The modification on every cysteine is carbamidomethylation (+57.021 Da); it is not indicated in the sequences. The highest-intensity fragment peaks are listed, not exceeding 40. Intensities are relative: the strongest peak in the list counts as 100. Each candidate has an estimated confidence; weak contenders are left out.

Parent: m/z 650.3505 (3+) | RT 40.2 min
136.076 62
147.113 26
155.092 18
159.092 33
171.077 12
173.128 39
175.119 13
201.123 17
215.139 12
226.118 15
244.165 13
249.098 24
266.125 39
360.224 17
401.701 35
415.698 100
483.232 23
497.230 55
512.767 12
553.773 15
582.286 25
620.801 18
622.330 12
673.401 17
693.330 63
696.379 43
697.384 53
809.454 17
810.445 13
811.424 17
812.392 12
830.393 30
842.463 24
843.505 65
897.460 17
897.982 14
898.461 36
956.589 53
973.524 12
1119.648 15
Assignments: b7 2+ at 415.698, y8 at 843.505, b6 at 693.330, immonium Y at 136.076, b8 2+ at 497.230, y9 at 956.589, b2 at 266.125, b7 at 830.393, y1 at 147.113, b10 2+ at 582.286, b2-NH3 at 249.098, y15 2+ at 842.463, y6 at 673.401, y3 at 360.224, y10 at 1119.648, b9 2+ at 553.773, y16-NH3 2+ at 897.982
Candidate: HQAQIDHYLGLANKNVK 99%
Intensity explained: 57% | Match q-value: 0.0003 | Observed mass: 1948.030 Da | Order taken from the database: H1-Q2, A3-D6, A12-K14, N15-V16

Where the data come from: The sample under study is from Homo sapiens. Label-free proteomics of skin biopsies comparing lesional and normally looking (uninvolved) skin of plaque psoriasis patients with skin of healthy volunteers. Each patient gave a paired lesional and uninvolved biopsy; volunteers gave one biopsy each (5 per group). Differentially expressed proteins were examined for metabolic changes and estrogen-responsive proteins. Conditions of this sample: material: healthy skin; clinical group: healthy volunteer. Proteolysis: trypsin. Instrument: Q Exactive, HCD.